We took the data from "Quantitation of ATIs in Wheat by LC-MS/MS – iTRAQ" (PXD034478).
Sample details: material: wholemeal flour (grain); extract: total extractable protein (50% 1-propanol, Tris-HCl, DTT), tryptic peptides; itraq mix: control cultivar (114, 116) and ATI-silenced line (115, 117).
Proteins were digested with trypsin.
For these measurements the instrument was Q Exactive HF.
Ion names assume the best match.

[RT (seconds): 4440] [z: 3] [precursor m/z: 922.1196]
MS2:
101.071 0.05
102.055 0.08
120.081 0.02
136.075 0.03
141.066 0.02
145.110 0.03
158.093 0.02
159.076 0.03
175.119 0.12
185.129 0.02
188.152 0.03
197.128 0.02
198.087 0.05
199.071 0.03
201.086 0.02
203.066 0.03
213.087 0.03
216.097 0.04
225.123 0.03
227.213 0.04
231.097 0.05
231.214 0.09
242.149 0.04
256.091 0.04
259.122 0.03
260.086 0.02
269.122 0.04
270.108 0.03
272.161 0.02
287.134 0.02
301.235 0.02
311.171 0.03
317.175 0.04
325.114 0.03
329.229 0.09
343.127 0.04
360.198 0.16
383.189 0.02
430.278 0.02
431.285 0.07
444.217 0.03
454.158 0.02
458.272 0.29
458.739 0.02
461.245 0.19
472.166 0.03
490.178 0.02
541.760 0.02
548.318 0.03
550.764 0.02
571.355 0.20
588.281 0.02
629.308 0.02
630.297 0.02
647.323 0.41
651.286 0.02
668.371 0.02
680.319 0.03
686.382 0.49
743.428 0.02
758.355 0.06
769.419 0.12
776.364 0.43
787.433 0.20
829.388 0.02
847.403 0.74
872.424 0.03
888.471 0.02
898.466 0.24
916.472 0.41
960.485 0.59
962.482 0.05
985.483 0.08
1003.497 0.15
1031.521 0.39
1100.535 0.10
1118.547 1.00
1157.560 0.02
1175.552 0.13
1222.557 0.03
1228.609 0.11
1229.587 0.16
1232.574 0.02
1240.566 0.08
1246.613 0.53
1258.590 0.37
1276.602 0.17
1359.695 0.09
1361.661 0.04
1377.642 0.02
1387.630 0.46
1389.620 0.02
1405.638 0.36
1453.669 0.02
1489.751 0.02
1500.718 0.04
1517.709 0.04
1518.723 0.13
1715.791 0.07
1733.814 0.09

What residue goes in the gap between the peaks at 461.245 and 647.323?
The separation is 186.078, consistent with tryptophan (W) at residue mass 186.079.

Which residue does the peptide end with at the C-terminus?
R, that is, arginine.

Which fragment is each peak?
101.071: Imm-Q
102.055: Imm-E
141.066: internal GT-H2O
145.110: cleaved tag
158.093: y1-NH3
159.076: internal GT
175.119: y1
185.129: internal AL
188.152: a1
198.087: internal QS-H2O
201.086: internal AE
203.066: internal SD
213.087: internal TE-H2O
216.097: internal QS
231.097: internal TE
242.149: internal IQ
260.086: internal SDG
269.122: internal QSA-H2O
272.161: internal SAL
287.134: internal QSA
301.235: a2
329.229: b2
360.198: y3
430.278: a3
444.217: y4-NH3
458.272: b3
461.245: y4
571.355: b4
629.308: y5-H2O
630.297: y5-NH3
647.323: y5
668.371: b5-H2O
686.382: b5
758.355: y6-H2O
769.419: b6-H2O
776.364: y6
787.433: b6
829.388: y7-H2O
847.403: y7
872.424: y16-H2O(2+)
888.471: a7
898.466: b7-H2O
916.472: b7
960.485: y8
1003.497: b8
1031.521: y9
1175.552: b10
1228.609: y11-H2O
1229.587: y11-NH3
1246.613: y11
1258.590: b11-H2O
1276.602: b11
1359.695: y12
1377.642: a12
1387.630: b12-H2O
1405.638: b12
1500.718: b13-H2O
1518.723: b13
1715.791: b15-H2O
1733.814: b15

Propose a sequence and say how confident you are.
[iTRAQ4plex]-AIELDTESDGTEIQSALAEWTGQR
ID confidence: high, 99%